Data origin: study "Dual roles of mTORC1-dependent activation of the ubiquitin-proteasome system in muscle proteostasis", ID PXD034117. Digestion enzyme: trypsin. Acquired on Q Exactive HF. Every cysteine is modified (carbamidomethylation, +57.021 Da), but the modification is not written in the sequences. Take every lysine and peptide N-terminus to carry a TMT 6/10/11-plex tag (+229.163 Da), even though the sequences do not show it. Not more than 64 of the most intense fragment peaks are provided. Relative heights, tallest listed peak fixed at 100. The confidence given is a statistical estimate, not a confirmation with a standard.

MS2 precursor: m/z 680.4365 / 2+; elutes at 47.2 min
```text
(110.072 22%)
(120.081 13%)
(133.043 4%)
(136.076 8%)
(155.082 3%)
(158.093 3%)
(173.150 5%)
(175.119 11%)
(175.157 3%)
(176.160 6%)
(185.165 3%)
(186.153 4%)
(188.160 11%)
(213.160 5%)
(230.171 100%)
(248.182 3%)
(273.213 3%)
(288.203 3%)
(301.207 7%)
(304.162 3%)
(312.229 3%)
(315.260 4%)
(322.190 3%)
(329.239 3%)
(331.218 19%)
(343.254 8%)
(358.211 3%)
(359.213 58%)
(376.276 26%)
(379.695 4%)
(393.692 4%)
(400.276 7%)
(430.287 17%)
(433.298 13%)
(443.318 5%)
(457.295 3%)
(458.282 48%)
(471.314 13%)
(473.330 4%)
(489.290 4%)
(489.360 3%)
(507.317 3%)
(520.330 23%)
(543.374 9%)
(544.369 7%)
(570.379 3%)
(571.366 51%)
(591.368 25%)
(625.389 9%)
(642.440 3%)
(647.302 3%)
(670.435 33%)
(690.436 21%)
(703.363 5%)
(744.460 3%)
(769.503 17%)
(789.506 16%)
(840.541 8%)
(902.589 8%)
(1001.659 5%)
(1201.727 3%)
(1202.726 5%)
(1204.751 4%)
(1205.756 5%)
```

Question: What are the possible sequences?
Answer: EVIVVASGK
Match probability: 99%

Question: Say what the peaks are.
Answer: 185.17: internal-VI-CO, 213.16: internal-VI, 230.17: intact tag, 312.23: internal-VIV, 331.22: a1, 359.21: b1, 376.28: y1, 430.29: a2, 433.30: y2, 458.28: b2, 520.33: y3, 543.37: a3, 571.37: b3, 591.37: y4, 642.44: a4, 670.44: b4, 690.44: y5, 769.50: b5, 789.51: y6, 840.54: b6, 902.59: y7, 1001.66: y8